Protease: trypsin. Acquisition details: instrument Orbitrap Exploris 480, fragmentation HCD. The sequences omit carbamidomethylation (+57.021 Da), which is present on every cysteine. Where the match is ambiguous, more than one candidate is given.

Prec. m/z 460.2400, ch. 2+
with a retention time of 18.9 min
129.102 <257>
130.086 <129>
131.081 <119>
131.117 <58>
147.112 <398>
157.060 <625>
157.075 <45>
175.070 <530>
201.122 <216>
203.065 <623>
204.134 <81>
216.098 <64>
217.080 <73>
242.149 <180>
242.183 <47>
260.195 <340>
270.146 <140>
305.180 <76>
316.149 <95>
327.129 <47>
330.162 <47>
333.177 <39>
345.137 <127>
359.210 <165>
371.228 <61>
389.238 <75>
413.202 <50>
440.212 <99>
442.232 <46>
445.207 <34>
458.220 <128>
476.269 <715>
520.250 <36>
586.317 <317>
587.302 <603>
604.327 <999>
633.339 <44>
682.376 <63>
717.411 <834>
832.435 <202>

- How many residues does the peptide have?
  Peptide length = 8 residues.

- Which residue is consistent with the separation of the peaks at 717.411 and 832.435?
  That is a gap of 115.024, so it matches aspartate (D) (residue mass 115.027).

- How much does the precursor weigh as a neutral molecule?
  918.465 Da, obtained as 2 × (m/z − 1.00728).

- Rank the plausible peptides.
  * SDIQSEIK - secure

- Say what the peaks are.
  m/z 147.11: y1+
m/z 260.20: y2+
m/z 389.24: y3+
m/z 476.27: y4+
m/z 604.33: y5+
m/z 717.41: y6+
m/z 359.21: y6++
m/z 832.44: y7+
m/z 203.07: b2+
m/z 316.15: b3+
m/z 129.10: y1-H2O+
m/z 130.09: y1-NH3+
m/z 242.18: y2-H2O+
m/z 371.23: y3-H2O+
m/z 586.32: y5-H2O+
m/z 587.30: y5-NH3+
m/z 175.07: a2+
m/z 216.10: int QS
m/z 217.08: int SE
m/z 242.15: int IQ
m/z 327.13: int QSE-H2O
m/z 330.16: int SEI
m/z 345.14: int QSE
m/z 458.22: int IQSE

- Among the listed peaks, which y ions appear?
  y1, y2, y3, y4, y5, y6 and y7.

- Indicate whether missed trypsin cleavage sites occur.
  The peptide contains none.

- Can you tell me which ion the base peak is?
  The annotation at m/z 604.327 is y5+, which stands for the last 5 residues (QSEIK), charge 1+.